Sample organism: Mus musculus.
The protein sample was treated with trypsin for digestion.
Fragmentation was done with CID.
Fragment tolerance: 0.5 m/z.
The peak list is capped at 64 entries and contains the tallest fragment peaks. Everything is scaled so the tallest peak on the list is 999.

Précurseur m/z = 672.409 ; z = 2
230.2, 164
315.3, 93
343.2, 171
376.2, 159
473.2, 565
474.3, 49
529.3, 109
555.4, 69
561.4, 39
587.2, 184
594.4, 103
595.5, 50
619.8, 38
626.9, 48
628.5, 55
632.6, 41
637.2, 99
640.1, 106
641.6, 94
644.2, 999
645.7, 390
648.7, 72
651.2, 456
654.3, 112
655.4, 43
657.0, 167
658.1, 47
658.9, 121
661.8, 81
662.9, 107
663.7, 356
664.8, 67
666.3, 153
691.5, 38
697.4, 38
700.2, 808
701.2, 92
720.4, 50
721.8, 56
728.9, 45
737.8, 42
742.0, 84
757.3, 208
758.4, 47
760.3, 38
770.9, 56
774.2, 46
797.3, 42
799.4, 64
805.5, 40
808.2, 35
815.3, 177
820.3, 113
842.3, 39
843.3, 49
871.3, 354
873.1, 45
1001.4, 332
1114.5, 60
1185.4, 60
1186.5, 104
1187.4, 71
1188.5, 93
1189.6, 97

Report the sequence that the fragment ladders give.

Precursor m/z 672.409 at 2+ works out to 1342.803 Da neutral mass.

The y ladder begins at 19.018 (water plus a proton) and is read from the C-terminus:
y1 376.2: +357.2 = K(+229.16)
y2 473.2: +97.0 = P
y3 587.2: +114.0 = N
y4 700.2: +113.0 = L/I
y5 815.3: +115.1 = D
y6 1001.4: +186.1 = W
From the final y ion to the full peptide (MH+): 342.4 = L/I with the terminal +229.16

b ladder (N-terminus first), start = proton (1.007):
b1 343.2: +342.2 = L/I with the terminal +229.16
b2 529.3: +186.1 = W
b3 644.2: +114.9 = D
b4 757.3: +113.1 = L/I
b5 871.3: +114.0 = N
Last b ion to whole peptide (MH+, less water): 454.5 = a gap that may be K(+229.16) + P (this step gives no order)

Match = [TMT6plex]-LWDINPK[TMT6plex], mass (calc.) = 1342.801 Da. The steps do not tell L from I, so the letters chosen there are not shown by the ladders.

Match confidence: 99%
Ions assigned:
* 376.2 = y1+
* 473.2 = y2+
* 587.2 = y3+
* 700.2 = y4+
* 815.3 = y5+
* 1001.4 = y6+
* 343.2 = b1+
* 529.3 = b2+
* 644.2 = b3+
* 757.3 = b4+
* 871.3 = b5+
* 797.3 = y5-H2O+
* 315.3 = a1+
* 843.3 = a5+
* 663.7 = p-H2O++
* 474.3 = y2+ isotope
* 701.2 = y4+ isotope
* 758.4 = b4+ isotope